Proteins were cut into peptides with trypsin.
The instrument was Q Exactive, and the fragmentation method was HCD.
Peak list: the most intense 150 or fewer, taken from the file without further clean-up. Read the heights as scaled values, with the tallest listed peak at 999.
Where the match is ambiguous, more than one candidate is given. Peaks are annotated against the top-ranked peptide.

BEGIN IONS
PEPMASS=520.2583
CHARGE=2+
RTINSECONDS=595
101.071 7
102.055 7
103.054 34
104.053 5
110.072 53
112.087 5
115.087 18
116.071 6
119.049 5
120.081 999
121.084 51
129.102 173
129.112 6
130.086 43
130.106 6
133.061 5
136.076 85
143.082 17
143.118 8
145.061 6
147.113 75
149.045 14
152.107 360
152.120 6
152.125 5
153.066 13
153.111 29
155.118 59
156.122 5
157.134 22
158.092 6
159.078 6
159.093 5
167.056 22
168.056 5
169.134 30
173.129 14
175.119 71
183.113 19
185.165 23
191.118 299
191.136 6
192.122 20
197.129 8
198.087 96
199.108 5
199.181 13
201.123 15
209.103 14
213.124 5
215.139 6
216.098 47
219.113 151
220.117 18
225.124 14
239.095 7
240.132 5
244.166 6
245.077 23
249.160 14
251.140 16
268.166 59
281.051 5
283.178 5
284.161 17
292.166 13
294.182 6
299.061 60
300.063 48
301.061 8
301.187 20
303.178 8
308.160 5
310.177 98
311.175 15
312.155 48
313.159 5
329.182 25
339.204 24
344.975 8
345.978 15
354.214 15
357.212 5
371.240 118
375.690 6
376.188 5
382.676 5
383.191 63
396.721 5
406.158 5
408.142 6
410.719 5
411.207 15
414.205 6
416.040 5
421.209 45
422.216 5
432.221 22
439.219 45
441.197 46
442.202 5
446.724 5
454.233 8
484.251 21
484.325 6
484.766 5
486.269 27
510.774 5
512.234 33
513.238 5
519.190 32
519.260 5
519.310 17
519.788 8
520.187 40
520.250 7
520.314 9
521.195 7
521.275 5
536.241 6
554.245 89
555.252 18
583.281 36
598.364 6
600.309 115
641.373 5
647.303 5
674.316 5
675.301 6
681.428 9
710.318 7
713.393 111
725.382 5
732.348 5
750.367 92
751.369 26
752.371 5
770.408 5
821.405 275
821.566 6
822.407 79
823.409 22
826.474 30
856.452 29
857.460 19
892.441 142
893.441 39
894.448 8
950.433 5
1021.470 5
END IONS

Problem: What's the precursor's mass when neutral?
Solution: 1038.502 Da, which is the difference m/z − 1.00728 multiplied by 2.

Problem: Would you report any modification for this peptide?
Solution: Yep: crotonylation on K4.

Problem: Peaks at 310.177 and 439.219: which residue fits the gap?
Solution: The spacing comes out at 129.042. That corresponds to glutamate (E), residue mass 129.043.

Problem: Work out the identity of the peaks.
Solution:
| m/z | ion |
|---|---|
| 147.113 | y1 +K |
| 310.177 | y2 +Y |
| 439.219 | y3 +E |
| 554.245 | y4 +D |
| 750.367 | y5 +K[+68.0262] |
| 375.690 | y5(2+) |
| 821.405 | y6 +A |
| 411.207 | y6(2+) |
| 892.441 | y7 +A |
| 446.724 | y7(2+) |
| 219.113 | b2 +FA |
| 486.269 | b4 +AK[+68.0262] |
| 129.102 | y1-H2O |
| 130.086 | y1-NH3 |
| 292.166 | y2-H2O |
| 421.209 | y3-H2O |
| 536.241 | y4-H2O |
| 191.118 | a2 |
| 115.087 | internal AA-CO |
| 143.082 | internal AA |
| 245.077 | internal DE |
| 268.166 | internal AK[+68.0262] |
| 284.161 | internal K[+68.0262]D-CO |
| 312.155 | internal K[+68.0262]D |
| 339.204 | internal AAK[+68.0262] |
| 383.191 | internal AK[+68.0262]D |
| 408.142 | internal DEY |
| 441.197 | internal K[+68.0262]DE |
| 454.233 | internal AAK[+68.0262]D |
| 512.234 | internal AK[+68.0262]DE |
| 102.055 | E immonium |
| 120.081 | F immonium |
| 136.076 | Y immonium |
| 121.084 | F immonium+i |
| 130.106 | y1-H2O+i |
| 192.122 | a2+i |
| 220.117 | b2+i |
| 313.159 | internal K[+68.0262]D+i |
| 376.188 | y5(2+)+i |
| 422.216 | y3-H2O+i |
| 442.202 | internal K[+68.0262]DE+i |
| 513.238 | internal AK[+68.0262]DE+i |
| 555.252 | y4+i |
| 751.369 | y5+i |
| 752.371 | y5+2i |
| 822.407 | y6+i |
| 823.409 | y6+2i |
| 893.441 | y7+i |
| 894.448 | y7+2i |

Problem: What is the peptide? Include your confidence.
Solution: FAAK[+68.0262]DEYK (90%)